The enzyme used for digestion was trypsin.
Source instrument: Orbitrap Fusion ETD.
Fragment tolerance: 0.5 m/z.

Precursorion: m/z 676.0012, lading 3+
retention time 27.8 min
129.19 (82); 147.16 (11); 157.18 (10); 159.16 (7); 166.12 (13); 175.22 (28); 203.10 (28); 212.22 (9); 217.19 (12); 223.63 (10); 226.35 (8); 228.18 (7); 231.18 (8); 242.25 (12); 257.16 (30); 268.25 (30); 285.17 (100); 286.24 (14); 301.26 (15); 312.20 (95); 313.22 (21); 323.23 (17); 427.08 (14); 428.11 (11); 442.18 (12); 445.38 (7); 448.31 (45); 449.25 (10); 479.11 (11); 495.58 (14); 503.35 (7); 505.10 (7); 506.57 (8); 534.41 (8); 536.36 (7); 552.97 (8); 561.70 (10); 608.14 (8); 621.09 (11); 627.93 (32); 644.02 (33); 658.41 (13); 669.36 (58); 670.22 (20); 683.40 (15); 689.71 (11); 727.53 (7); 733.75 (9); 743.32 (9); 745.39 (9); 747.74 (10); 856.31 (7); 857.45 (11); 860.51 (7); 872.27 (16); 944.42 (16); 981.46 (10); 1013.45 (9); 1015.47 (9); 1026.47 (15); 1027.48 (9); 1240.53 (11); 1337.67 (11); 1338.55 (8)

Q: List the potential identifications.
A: FHYLKPPKAGGSGGSDDHR (prob. 0.99)

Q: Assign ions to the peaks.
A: [(285.17, "b2"), (312.20, "y2"), (669.36, "y14²⁺"), (448.31, "b3"), (257.16, "a2"), (175.22, "y1"), (944.42, "y10"), (621.09, "y13²⁺"), (1240.53, "y13"), (1337.67, "y14"), (157.18, "y1-H2O"), (449.25, "b3+i"), (743.32, "y7"), (1015.47, "y11"), (1338.55, "y14+i"), (506.57, "b8²⁺")]

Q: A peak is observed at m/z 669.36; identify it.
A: m/z 669.36 is due to y14²⁺, that is, the last 14 residues (PPKAGGSGGSDDHR), charge 2+.

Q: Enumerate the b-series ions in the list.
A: b2, b3 and b8.